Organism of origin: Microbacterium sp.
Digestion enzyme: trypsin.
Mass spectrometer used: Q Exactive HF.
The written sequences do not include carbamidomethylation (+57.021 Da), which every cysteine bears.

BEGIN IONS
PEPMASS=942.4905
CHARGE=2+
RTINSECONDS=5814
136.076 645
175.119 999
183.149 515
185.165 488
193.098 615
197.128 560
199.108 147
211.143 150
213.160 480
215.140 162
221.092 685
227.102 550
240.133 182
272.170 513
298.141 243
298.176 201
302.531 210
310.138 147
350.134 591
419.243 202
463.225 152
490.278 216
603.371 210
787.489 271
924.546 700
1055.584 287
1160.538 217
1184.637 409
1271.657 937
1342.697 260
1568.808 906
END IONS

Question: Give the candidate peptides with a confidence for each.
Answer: LTTPEASEMHALLALMR
How sure: very strong, 99%

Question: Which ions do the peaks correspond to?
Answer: 175.119 is y1 | 197.128 is b2-H2O | 199.108 is int. TP | 215.140 is b2 | 227.102 is int. PE | 298.141 is int. PEA | 298.176 is b3-H2O | 419.243 is y3 | 490.278 is y4 | 603.371 is y5 | 787.489 is y7 | 924.546 is y8 | 1055.584 is y9 | 1184.637 is y10 | 1271.657 is y11 | 1342.697 is y12 | 1568.808 is y14

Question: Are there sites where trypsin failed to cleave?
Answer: Count: 0.